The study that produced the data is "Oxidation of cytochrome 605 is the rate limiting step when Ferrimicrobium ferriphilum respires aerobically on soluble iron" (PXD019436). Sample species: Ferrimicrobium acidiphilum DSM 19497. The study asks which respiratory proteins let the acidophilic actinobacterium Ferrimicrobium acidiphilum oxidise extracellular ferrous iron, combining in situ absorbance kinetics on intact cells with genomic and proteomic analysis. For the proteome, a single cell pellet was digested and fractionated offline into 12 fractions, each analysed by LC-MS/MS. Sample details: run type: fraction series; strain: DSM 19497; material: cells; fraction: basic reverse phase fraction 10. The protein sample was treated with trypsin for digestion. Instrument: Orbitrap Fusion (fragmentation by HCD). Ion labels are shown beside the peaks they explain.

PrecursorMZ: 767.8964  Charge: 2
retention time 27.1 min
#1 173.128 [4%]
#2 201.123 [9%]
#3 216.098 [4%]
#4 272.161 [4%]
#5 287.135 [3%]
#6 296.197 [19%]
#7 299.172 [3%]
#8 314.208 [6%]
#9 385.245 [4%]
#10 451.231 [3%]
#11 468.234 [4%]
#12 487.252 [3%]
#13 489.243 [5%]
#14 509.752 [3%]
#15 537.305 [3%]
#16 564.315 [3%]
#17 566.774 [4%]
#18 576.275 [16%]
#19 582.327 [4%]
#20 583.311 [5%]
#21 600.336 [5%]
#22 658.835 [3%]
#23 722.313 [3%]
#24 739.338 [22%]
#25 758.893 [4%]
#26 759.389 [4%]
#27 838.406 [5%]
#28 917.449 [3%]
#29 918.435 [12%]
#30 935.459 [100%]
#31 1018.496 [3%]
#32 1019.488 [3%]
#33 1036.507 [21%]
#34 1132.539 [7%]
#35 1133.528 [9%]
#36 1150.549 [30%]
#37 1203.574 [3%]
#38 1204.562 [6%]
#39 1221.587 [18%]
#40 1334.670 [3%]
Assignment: none found
Neutral mass: 1533.778 Da